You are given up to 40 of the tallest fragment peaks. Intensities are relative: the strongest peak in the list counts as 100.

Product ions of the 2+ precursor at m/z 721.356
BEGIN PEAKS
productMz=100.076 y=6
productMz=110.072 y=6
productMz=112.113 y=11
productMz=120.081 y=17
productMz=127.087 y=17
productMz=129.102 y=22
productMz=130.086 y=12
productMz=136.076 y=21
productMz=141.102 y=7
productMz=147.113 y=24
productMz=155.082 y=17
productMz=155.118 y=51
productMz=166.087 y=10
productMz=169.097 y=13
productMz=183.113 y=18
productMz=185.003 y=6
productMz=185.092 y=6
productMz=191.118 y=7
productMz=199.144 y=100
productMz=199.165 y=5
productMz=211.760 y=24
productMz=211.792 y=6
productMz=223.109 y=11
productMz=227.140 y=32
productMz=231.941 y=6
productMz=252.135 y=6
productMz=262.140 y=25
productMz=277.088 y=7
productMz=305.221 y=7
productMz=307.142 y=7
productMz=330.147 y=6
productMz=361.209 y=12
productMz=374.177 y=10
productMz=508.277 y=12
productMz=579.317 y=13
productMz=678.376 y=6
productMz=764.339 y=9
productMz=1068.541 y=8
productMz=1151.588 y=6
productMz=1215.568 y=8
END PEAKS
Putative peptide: [+26.0157]-TVM[+15.9949]ENFVAFVDK
Posterior probability: 0.85
Monoisotopic mass: 1440.6959 Da | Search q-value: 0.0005 | Protein match: Albumin (ALB, P02769) | Location: 569-580 | Protein's organism: Bos taurus | Order not fixed by the main ion series: T1-V2, E4-F6
Marked peaks: a1 100.076, Imm-F 120.081, y1-H2O 129.102, y1-NH3 130.086, y1 147.113, a2 199.144, b2 227.140, y2 262.140, internal M[+15.9949]E 277.088, y3 361.209, b3 374.177, y4 508.277, y5 579.317, y6 678.376, b6 764.339, y9 1068.541, y10 1215.568

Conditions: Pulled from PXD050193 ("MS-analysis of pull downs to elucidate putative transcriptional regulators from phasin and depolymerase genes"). The biological source of the sample is Cupriavidus necator H16. Sample conditions: strain: Re2058/pCB113 (derived from H16); material: promoter pull-down eluate from crude protein extract; medium: mineral salts medium with canola oil and urea; treatment: promoter DNA pull-down. The proteins had been digested by trypsin. Run on Q Exactive HF. Fragment peaks have been charge-reduced to 1+ wherever their charge could be determined.